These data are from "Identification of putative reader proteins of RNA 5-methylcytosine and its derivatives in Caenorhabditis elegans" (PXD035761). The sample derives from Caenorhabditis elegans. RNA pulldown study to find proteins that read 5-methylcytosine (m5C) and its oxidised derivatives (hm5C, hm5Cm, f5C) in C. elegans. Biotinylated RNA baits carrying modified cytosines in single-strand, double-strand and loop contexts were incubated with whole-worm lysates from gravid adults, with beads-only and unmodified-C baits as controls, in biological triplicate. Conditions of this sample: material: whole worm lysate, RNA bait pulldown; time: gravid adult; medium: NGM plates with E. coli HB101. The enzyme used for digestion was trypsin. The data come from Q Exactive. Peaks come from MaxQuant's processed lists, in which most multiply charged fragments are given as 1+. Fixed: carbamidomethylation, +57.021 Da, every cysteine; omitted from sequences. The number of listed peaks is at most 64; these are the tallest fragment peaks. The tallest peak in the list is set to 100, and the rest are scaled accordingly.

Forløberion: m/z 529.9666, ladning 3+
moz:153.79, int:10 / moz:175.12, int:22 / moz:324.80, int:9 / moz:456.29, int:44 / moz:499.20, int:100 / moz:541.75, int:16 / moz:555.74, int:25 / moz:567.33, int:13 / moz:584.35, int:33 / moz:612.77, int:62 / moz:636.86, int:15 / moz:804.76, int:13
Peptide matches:
* NTYIIAQTVQPLAR [about even]
Explained peaks: {"y1+": 175.12, "y4+": 456.29, "y5+": 584.35, "y5-NH3+": 567.33}